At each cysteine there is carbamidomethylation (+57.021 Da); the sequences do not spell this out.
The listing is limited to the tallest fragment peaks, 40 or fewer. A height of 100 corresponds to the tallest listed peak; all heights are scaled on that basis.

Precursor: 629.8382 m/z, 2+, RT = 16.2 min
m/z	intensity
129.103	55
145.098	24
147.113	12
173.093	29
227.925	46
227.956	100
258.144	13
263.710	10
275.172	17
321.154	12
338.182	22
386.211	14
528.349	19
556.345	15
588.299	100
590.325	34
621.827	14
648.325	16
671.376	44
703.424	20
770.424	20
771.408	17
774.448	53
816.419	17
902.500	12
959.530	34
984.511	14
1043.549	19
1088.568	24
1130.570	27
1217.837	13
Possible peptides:
1. KSVQIDPSEQK [0.99]
Formula: C53H91N15O20; Monoisotopic mass: 1257.6565 Da; Precursor mass error: +4.3 ppm
Peak annotations: [(129.103, "y1-H2O+"), (147.113, "y1+"), (258.144, "y2-NH3+"), (275.172, "y2+"), (528.349, "a5+"), (556.345, "b5+"), (588.299, "y5+"), (671.376, "b6+"), (816.419, "y7+"), (984.511, "b9+"), (1043.549, "y9+"), (1130.570, "y10+")]

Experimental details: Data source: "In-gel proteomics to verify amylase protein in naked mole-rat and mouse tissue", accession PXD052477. The study's record names Mus musculus and Heterocephalus glaber. Tissue homogenized in RIPA, SDS-PAGE, gel bands (22-65 kDa) excised, reduced, alkylated, trypsin digested, StageTip cleanup; nanoLC C18 on Orbitrap Exploris 480 with FAIMS (-40/-60 V), DDA top 12. The sample: extract: in-gel tryptic digest. The digest was prepared with trypsin. Note that the data were acquired on Orbitrap Exploris 480 with HCD fragmentation.